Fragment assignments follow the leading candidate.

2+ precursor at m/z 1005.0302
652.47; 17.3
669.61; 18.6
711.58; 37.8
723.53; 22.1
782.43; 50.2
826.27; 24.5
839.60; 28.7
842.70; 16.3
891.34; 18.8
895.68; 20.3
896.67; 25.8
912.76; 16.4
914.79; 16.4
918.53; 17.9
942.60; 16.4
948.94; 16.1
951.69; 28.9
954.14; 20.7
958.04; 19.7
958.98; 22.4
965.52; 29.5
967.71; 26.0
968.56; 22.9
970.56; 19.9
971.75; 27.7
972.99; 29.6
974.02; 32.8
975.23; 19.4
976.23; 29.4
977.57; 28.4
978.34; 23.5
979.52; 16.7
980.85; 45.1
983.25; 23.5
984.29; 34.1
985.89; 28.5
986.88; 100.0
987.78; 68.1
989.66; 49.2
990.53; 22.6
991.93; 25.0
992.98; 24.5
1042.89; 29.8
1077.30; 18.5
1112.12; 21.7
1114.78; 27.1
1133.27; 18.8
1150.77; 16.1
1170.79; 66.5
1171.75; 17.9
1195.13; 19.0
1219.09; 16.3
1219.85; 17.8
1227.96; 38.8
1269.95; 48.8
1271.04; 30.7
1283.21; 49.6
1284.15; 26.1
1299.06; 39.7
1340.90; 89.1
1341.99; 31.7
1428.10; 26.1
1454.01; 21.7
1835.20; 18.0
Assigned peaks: 711.58 y5, 782.43 y6 +A, 895.68 y7 +I, 1042.89 y8 +F, 1170.79 y9 +Q, 1269.95 y10 +V, 1340.90 y11 +A, 1454.01 y12 +I, 669.61 b6, 839.60 b8 +AV, 967.71 b9 +Q, 1114.78 b10 +F, 1227.96 b11 +I, 1299.06 b12 +A, 1428.10 b13 +E, 1835.20 b16 +M[+15.9949]FL, 652.47 b6-NH3, 723.53 b7-NH3, 1171.75 y9 iso1, 1271.04 y10 iso1, 1341.99 y11 iso1
Peptide: NQAELIAVQFIAEM[+15.9949]FLR
Match confidence: 99%
Runners-up: -
PTMs: oxidation on M14; Chemical formula: C91H145N23O26S; Monoisotopic mass: 2008.0452 Da; Backbone bonds with an ion: 10 of 16; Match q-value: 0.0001; Neutral mass: 2008.046 Da; Order not fixed by the main ion series: N1-L5, M14-L16

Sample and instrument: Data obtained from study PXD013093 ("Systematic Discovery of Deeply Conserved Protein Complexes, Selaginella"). The material is from Selaginella moellendorffii. Sample conditions: run type: fraction series; material: green tissue; extract: native protein extract, size exclusion chromatography; fraction: SEC fraction 20. Peptides were generated by digestion with trypsin. The experiment used Orbitrap Fusion Lumos as its mass spectrometer. Fragment masses are of low resolution, good to about 0.5 m/z.